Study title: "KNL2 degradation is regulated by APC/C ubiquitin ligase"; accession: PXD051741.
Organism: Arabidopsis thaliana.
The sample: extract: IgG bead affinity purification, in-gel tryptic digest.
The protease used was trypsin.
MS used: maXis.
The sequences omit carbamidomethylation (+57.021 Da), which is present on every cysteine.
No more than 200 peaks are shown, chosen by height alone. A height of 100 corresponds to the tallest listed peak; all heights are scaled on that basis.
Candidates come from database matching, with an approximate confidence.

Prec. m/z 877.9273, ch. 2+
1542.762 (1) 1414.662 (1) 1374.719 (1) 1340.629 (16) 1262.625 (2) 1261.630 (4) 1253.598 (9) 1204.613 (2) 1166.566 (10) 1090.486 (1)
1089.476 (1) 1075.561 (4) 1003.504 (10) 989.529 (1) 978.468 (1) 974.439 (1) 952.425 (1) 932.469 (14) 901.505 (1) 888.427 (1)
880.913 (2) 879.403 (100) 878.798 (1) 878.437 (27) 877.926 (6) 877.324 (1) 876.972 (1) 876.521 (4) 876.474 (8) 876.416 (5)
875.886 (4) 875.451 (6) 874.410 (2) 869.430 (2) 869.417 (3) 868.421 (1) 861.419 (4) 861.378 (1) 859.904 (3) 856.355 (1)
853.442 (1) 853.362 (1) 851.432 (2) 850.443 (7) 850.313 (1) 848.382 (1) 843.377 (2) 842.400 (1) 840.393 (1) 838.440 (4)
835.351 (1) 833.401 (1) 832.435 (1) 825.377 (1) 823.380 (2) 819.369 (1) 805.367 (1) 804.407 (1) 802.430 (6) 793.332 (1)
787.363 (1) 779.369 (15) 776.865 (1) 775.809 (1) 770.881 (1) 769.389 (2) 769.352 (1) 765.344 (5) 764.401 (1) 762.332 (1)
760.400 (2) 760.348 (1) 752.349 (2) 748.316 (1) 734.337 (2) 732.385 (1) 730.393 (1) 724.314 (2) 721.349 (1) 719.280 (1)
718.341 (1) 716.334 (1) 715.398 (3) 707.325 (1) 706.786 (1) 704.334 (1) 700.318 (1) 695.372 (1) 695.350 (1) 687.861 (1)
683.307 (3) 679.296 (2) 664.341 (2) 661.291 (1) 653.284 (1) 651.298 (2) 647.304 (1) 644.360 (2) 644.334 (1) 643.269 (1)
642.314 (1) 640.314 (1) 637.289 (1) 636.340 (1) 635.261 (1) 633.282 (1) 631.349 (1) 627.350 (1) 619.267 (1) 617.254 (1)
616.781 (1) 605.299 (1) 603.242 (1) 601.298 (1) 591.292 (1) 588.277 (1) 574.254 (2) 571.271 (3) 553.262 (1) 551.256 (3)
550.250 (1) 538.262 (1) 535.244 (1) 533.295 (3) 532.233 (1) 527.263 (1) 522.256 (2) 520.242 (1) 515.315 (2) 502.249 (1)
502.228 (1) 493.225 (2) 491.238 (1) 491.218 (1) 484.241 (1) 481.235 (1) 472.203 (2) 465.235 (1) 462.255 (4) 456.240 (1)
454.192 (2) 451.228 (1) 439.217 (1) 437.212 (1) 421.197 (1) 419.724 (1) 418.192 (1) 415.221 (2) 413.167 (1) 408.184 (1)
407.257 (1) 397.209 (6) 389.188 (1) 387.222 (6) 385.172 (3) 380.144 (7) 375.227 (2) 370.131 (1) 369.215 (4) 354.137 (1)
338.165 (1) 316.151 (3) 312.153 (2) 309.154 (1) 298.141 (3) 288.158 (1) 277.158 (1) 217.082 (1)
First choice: VDTVSSYAGNEVASVEK, confident
Mods: none
Formula: C74H119N19O30
Bond coverage: 11 of 16
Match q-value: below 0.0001
Measured neutral mass: 1753.840 Da
Order taken from the database: V1-D2, N10-V12, V15-K17
Marked peaks:
mz,ion
288.158,a3
298.141,b3-18
316.151,b3
375.227,y3
387.222,a4
397.209,b4-18
415.221,b4
462.255,y4
484.241,b5-18
502.249,b5
533.295,y5
571.271,b6-18
734.337,b7-18
752.349,b7
770.881,y15^2
805.367,b8-18
823.380,b8
869.417,precursor-17^2
875.451,y8
877.926,precursor^2
932.469,y9
1003.504,y10
1166.566,y11
1253.598,y12
1340.629,y13